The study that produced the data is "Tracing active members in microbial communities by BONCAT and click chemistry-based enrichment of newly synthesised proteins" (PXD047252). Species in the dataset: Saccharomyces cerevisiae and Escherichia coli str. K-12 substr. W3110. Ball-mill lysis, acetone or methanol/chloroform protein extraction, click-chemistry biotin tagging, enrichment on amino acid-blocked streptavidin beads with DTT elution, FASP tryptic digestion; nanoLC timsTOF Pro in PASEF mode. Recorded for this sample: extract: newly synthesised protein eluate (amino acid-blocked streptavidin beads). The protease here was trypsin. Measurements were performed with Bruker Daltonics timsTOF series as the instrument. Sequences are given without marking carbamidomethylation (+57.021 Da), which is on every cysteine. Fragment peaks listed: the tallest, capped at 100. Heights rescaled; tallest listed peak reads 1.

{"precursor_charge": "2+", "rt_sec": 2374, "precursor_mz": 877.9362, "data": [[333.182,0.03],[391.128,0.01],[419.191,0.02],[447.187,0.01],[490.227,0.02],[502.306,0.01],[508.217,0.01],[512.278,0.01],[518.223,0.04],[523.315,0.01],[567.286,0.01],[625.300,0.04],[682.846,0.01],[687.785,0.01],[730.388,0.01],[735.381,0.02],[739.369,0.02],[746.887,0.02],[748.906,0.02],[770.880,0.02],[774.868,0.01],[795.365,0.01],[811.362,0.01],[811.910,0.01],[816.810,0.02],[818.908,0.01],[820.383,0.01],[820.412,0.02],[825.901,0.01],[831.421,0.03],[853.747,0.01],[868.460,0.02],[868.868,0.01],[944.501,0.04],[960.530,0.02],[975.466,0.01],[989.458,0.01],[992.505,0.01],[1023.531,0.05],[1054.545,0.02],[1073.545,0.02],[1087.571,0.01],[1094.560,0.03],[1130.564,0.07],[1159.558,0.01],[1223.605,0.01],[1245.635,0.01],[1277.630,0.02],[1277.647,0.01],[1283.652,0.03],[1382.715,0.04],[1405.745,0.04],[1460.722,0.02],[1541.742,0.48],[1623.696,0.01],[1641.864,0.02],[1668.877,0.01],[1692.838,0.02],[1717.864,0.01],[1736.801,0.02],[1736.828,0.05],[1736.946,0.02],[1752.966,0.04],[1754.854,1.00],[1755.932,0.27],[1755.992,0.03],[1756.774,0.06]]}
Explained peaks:
625.300	b(5)
746.887	y(13) 2+
811.362	b(7)
811.910	y(14)-NH3 2+
820.412	y(14) 2+
831.421	y(7)
944.501	y(8)
1073.545	y(9)
1130.564	y(10)
1277.630	y(11)
1405.745	y(12)
1754.854	precursor
Top candidate: DFSKFGEIEEVELGR (0.90)
Mods: none
Theoretical neutral mass: 1753.8523 Da
Error: +3.2 ppm
Share of listed intensity explained: 43%
Bonds covered: 8 of 14
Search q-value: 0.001
Protein match: Dihydrolipoyllysine-residue acetyltransferase component of pyruvate dehydrogenase complex (aceF, P06959)
Position in protein: 393-407
Observed mass: 1753.858 Da
Cleavage: one end was not made by the enzyme